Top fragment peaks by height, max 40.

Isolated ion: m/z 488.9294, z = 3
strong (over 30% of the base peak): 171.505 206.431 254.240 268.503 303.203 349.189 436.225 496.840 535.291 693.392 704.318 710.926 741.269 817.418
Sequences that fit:
1. KFDTPDIIVSAMK (prob. 0.90)
Modifications: none
Precursor error: -2.1 ppm
Backbone bonds with an ion: 5 of 12
Protein match: Farnesyl diphosphate synthase (CPZ25_019295, A0A4P9CEL0)
Organism: Eubacterium maltosivorans
Measured neutral mass: 1463.766 Da
Stretches of unproven order: K1-D6, A11-K13
Peak assignments:
y3 349.189
y4 436.225
y5 535.291
b6 704.318
b7 817.418

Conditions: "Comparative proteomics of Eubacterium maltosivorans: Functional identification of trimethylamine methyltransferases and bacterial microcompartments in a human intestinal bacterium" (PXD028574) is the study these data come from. The origin of the sample is Eubacterium maltosivorans. Sample conditions: material: cells; medium: basal medium with 2.5 g/L peptone and 2.5 g/L yeast extract; time: late exponential phase. Cleaved with trypsin. Instrument and fragmentation method: Orbitrap Exploris 480, HCD.